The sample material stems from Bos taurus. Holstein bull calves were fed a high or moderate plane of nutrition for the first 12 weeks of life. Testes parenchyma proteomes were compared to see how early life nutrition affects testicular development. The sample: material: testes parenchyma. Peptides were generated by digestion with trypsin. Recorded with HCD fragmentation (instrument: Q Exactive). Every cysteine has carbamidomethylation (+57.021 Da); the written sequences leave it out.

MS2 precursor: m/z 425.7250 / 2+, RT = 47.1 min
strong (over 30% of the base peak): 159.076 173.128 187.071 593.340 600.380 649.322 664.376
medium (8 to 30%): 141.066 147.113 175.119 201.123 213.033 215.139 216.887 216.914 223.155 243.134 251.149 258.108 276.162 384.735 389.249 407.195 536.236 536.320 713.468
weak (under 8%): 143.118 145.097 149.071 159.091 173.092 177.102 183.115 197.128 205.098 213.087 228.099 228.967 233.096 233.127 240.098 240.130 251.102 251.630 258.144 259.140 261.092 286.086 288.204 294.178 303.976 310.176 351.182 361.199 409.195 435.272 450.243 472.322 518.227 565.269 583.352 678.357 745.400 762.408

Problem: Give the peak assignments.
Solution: a2+ (159.076); y1+ (175.119); int. GF-CO (177.102); b2+ (187.071); int. LT-H2O (197.128); int. GF (205.098); int. LT (215.139); b3-H2O+ (240.098); b3+ (258.108); y2-NH3+ (259.140); y3+ (389.249); y4+ (536.320); y5+ (593.340); y6+ (664.376)

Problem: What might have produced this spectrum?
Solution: DAAGFLTR, 99%

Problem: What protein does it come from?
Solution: Prostacyclin synthase (PTGIS, Q29626), residues 49 to 56.

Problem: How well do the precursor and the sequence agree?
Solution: The calculated m/z comes out at 425.7245, for an error of +1.2 ppm.

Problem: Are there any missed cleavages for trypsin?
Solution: No missed cleavages.